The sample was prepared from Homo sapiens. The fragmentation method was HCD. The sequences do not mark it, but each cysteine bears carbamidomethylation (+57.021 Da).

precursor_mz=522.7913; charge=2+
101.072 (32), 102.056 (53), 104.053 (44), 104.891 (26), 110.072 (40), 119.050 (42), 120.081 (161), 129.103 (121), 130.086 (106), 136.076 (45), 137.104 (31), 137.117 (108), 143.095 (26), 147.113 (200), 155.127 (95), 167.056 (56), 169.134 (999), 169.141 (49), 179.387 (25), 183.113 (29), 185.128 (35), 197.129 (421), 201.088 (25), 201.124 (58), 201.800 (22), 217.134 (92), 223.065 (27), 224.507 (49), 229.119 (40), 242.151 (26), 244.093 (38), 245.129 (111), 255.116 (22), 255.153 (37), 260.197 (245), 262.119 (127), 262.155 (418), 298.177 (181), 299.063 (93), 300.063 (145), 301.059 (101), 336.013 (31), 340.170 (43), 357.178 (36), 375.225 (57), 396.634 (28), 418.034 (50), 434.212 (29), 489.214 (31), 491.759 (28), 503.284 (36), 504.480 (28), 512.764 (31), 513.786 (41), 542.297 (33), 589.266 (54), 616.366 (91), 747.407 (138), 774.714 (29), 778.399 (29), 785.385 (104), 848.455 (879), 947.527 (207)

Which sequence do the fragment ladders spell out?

The precursor m/z of 522.7913 at charge 2+ translates to a neutral mass of 1043.568 Da.

Here is the y series, read from the C-terminus and starting from water plus a proton (19.018):
y1 147.113: +128.095 = K
y2 260.197: +113.084 = L/I
y3 375.225: +115.028 = D
y4 503.284: +128.059 = Q
y5 616.366: +113.082 = L/I
y6 747.407: +131.041 = M
y7 848.455: +101.048 = T
y8 947.527: +99.072 = V
Mass difference, last y ion to MH+: 97.05 = P

The b-ion series, read from the N-terminus, with a start of 1.007 (one proton):
b2 197.129: +196.122 = a gap that fits P + V (order open)
b3 298.177: +101.048 = T
b5 542.297: +244.120 = a gap that fits F + P, or L/I + M (order open)
b7 785.385: +243.088 = a gap that fits D + Q, or E + N, or G + W (order open)
Whole peptide (MH+, less water) minus the last b ion: 241.18 = a gap that fits K + L/I (order open)

Match = PVTMLQDIK, mass (calc.) = 1043.569 Da. Note that the steps do not separate L from I.

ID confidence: very strong
Peak annotations:
m/z 101.072: imm(Q)
m/z 104.053: imm(M)
m/z 129.103: y1-H2O
m/z 130.086: y1-NH3
m/z 147.113: y1
m/z 169.134: a2
m/z 183.113: internal-VT-H2O
m/z 197.129: b2
m/z 201.124: internal-VT
m/z 229.119: internal-DI
m/z 242.151: internal-LQ
m/z 244.093: internal-QD
m/z 260.197: y2
m/z 298.177: b3
m/z 357.178: internal-LQD
m/z 375.225: y3
m/z 503.284: y4
m/z 513.786: precursor-H2O^2
m/z 542.297: b5
m/z 616.366: y5
m/z 747.407: y6
m/z 785.385: b7
m/z 848.455: y7
m/z 947.527: y8